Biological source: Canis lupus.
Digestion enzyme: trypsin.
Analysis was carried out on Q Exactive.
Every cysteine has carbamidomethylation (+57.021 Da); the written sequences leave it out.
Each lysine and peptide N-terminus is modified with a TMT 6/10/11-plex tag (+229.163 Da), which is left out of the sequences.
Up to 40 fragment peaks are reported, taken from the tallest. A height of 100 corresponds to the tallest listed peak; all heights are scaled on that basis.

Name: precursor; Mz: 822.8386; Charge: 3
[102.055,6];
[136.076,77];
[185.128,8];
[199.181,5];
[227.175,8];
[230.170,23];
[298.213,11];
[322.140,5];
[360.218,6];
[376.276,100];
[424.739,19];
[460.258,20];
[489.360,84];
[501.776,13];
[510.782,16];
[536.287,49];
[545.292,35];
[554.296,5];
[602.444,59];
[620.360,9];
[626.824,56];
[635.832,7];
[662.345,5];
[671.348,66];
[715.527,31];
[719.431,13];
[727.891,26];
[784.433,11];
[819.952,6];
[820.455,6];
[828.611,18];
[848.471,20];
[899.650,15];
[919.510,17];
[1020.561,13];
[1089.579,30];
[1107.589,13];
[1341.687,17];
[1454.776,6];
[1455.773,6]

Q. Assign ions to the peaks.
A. 376.276 [y1] | 489.360 [y2] | 602.444 [y3] | 715.527 [y4] | 828.611 [y5] | 899.650 [y6] | 620.360 [b3] | 719.431 [b4] | 848.471 [b5] | 919.510 [b6] | 1020.561 [b7] | 1107.589 [b8] | 1341.687 [b10] | 1454.776 [b11] | 1089.579 [b8-H2O] | 185.128 [internal-AL] | 199.181 [internal-LL-CO] | 227.175 [internal-LL] | 298.213 [internal-ALL] | 322.140 [internal-SYA] | 102.055 [E immonium] | 136.076 [Y immonium] | 230.170 [whole tag] | 1455.773 [b11 iso1]

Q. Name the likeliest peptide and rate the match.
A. LYNVEATSYALLALLLLK (secure)